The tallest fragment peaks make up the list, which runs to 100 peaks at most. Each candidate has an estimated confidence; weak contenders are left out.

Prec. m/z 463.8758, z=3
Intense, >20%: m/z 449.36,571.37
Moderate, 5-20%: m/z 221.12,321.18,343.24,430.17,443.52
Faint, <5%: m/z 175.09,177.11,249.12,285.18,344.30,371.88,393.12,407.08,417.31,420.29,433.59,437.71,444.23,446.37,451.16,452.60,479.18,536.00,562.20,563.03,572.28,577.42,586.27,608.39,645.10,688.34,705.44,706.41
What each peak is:
| m/z | ion |
|---|---|
| 175.09 | y1 |
| 221.12 | a2 |
| 343.24 | b6^2 |
| 536.00 | y8^2 |
| 571.37 | y9^2 |
| 608.39 | b10^2 |
| 705.44 | y5 |
| 706.41 | y5 isotope |
Ranking:
1) TFALVDQC(+57.02)LER plus a calcium ion in place of two protons (+37.947 Da), site not determined, 0.90
Taxon: Trypanosoma brucei
Precursor neutral mass: 1388.606 Da

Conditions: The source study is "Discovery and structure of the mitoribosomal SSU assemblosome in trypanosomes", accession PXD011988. The sample analysed here came from Trypanosoma brucei brucei TREU927. The sample was digested using trypsin. The instrument was LTQ Orbitrap Elite. Fragment tolerance: 0.5 m/z.